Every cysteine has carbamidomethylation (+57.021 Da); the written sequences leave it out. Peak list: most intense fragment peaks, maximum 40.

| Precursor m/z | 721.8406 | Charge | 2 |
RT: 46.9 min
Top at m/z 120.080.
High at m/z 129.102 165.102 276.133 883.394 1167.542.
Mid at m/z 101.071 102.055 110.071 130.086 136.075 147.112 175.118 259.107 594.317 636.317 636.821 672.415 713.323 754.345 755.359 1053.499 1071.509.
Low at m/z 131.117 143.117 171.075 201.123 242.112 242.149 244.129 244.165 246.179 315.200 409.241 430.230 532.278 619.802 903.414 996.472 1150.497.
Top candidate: FQNGIECGGAYVK
Estimated confidence: 99%
Also possible: none close
Mods: only the fixed ones; Chemical formula: C63H95N17O20S; Share of listed intensity explained: 65%; Taxon: Homo sapiens; Observed mass: 1441.667 Da; Order taken from the database: F1-Q2, G8-A10
Fragment assignments: 120.080 imm F; 276.133 b2; 129.102 y1-H2O; 1167.542 y11; 883.394 y8; 136.075 imm Y; 147.112 y1; 1053.499 y10; 259.107 b2-NH3; 754.345 y7; 713.323 p-NH3++; 101.071 imm Q; 594.317 y6; 130.086 y1-NH3; 102.055 imm E; 996.472 y9; 1150.497 y11-NH3; 246.179 y2; 409.241 y3

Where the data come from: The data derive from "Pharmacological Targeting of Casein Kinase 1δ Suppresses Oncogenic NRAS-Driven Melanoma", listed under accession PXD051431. The sample originates from Homo sapiens. Experimental condition: material: cells; treatment: bait: FLAG-S-USP46; extract: tandem affinity purification (anti-FLAG then S-protein). Peptides were produced with trypsin as the protease. Spectra from Q Exactive, fragmentation method HCD.